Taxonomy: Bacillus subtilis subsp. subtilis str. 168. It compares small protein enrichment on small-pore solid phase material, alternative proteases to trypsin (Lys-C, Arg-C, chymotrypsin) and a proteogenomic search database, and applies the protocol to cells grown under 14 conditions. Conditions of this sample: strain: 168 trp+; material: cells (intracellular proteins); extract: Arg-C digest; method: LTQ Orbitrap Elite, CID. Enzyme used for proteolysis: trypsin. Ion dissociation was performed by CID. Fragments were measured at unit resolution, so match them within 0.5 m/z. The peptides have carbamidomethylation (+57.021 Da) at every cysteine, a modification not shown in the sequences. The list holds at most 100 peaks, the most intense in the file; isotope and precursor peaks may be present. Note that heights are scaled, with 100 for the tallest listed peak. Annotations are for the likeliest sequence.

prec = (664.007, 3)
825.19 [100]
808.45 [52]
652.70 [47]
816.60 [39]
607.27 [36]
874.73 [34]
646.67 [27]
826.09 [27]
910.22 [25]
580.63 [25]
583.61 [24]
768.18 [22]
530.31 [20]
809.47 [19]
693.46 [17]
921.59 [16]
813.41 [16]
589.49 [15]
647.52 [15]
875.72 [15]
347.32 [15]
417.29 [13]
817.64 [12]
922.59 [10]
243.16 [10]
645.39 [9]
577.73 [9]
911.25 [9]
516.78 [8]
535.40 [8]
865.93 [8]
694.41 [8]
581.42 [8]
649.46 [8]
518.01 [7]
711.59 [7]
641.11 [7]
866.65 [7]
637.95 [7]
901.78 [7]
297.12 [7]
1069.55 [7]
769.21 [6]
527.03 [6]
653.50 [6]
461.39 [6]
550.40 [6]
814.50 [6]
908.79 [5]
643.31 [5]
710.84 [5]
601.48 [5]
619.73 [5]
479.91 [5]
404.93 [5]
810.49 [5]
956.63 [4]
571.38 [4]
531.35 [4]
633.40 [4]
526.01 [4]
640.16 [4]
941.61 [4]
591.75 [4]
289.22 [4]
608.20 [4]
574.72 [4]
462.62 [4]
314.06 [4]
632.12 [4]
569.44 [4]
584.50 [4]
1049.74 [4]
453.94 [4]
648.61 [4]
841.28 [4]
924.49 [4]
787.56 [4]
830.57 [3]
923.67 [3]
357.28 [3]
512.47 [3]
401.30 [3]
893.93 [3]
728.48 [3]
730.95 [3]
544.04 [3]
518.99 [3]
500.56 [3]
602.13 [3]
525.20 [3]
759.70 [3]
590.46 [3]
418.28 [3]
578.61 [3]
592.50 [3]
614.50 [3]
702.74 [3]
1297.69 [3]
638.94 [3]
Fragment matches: 825.19 (y13^2); 808.45 (y6); 607.27 (y15^3); 874.73 (y14^2); 646.67 (y10^2); 910.22 (y15^2); 768.18 (y12^2); 530.31 (y4); 809.47 (y6 isotope); 693.46 (y5); 921.59 (y7); 813.41 (b8); 589.49 (y9^2); 347.32 (y5^2); 417.29 (y3); 922.59 (y7 isotope); 243.16 (b3); 645.39 (y16^3); 516.78 (y8-NH3^2 or y8-H2O^2); 535.40 (b10^2); 865.93 (y14-NH3^2 or y14-H2O^2); 694.41 (y5 isotope); 649.46 (b12^2); 1069.55 (b10); 814.50 (b8 isotope); 531.35 (y4 isotope); 941.61 (b9); 289.22 (y2); 1049.74 (y8); 730.95 (b13^2); 418.28 (y3 isotope); 1297.69 (b12)
Possible sequences:
1. GNAVNNKDQQIDYLKNR (0.99)
Mods: none | Monoisotopic mass: 1989.0028 Da | Explained intensity: 53% | Bonds covered: 14 of 16 | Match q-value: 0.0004 | Protein match: Uncharacterized protein YfjT (yfjT, O35041) | Residues: 2-18 | Residues whose order the peaks leave open: N6-K7, N16-R17